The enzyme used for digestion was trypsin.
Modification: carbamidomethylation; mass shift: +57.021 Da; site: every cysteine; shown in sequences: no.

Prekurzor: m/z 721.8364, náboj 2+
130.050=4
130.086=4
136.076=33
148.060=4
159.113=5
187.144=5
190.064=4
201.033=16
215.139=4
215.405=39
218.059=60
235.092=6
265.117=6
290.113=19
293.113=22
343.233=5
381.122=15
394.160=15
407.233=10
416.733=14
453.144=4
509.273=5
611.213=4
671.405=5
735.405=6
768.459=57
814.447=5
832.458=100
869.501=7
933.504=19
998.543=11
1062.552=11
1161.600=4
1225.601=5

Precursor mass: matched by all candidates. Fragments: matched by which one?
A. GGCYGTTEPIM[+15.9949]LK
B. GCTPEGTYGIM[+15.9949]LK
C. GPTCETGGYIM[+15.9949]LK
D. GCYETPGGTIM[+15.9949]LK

Choose D, GCYETPGGTIM[+15.9949]LK.

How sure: near certain, 99%
Annotated peaks:
130.086	y1-NH3
136.076	immonium Y
187.144	int TI-CO
190.064	a2
215.139	int TI
218.059	b2
265.117	int YE-CO
293.113	int YE
343.233	y3-CH4SO
381.122	b3
394.160	int YET
407.233	y3
416.733	y8^2
453.144	int CYE
611.213	b5
671.405	y7-CH4SO
735.405	y7
768.459	y8-CH4SO
814.447	y8-H2O
832.458	y8
933.504	y9
1062.552	y10
1225.601	y11